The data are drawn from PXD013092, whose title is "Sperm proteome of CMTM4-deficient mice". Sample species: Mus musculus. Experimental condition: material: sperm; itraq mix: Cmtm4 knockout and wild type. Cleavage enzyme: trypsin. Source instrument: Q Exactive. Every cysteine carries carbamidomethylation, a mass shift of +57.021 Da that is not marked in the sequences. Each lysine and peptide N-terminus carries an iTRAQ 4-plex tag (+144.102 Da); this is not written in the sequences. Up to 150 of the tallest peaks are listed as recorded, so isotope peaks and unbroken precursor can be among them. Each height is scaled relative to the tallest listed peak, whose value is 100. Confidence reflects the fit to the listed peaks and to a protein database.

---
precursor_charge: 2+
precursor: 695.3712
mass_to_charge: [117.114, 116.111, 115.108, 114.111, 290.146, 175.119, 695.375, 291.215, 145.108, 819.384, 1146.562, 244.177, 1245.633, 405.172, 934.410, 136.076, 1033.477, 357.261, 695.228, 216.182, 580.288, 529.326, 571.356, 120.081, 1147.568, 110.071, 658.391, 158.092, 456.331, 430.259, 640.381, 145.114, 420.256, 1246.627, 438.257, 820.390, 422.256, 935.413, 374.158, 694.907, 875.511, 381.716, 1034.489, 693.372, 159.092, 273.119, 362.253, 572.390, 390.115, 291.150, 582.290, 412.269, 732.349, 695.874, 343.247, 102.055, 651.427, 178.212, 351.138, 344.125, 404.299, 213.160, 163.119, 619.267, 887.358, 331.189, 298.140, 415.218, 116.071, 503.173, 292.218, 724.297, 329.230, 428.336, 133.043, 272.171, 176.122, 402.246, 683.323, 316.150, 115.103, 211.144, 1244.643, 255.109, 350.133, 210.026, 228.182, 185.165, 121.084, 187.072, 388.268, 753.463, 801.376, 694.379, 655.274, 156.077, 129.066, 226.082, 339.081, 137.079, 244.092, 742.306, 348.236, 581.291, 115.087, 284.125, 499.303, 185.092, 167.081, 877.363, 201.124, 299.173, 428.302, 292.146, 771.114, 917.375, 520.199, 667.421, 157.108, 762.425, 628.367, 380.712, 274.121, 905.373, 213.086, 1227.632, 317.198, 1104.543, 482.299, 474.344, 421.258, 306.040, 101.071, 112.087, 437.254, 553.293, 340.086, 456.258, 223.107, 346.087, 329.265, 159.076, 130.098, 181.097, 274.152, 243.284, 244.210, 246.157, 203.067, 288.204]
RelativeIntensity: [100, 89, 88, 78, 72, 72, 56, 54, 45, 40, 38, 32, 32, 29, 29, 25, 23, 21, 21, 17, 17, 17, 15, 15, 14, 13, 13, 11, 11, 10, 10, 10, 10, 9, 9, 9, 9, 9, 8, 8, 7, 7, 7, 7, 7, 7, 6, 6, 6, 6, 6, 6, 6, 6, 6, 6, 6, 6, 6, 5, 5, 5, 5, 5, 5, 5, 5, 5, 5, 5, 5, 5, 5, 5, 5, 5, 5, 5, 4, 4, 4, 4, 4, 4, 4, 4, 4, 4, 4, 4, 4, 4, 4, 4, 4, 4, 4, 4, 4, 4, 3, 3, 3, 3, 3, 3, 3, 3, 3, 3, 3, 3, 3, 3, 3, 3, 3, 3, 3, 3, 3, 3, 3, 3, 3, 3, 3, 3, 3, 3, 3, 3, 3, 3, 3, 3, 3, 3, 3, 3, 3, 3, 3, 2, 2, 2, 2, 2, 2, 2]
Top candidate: VLVDSLVDDDR (prob. 99%)
Intensity explained: 59% | From protein: MKIAA0225 protein (Nup205, Q6ZQG1) | Residues: 1583-1593 | Species: Mus musculus | Residues whose order the peaks leave open: none
Interpreted peaks: 175.119 = y1, 290.146 = y2, 405.172 = y3, 520.199 = y4, 619.267 = y5, 732.349 = y6, 819.384 = y7, 934.410 = y8, 1033.477 = y9, 1146.562 = y10, 244.177 = b1, 357.261 = b2, 456.331 = b3, 571.356 = b4, 658.391 = b5, 157.108 = y1-H2O, 158.092 = y1-NH3, 273.119 = y2-NH3, 503.173 = y4-NH3, 801.376 = y7-H2O, 917.375 = y8-NH3, 640.381 = b5-H2O, 753.463 = b6-H2O, 216.182 = a1, 329.265 = a2, 428.336 = a3, 185.165 = LV-CO internal, 201.124 = SL internal, 203.067 = DS internal, 213.160 = LV internal, 298.140 = DSL-H2O internal, 316.150 = DSL internal, 346.087 = DDD internal, 415.218 = LVDS internal, 112.087 = imm R-NH3, 145.108 = tag ion, 114.111 = tag reporter, 115.103 = tag reporter, 115.108 = tag reporter, 116.111 = tag reporter, 117.114 = tag reporter, 176.122 = y1 13C, 274.121 = y2-NH3 13C, 291.150 = y2 13C, 820.390 = y7 13C, 935.413 = y8 13C, 1034.489 = y9 13C, 1147.568 = y10 13C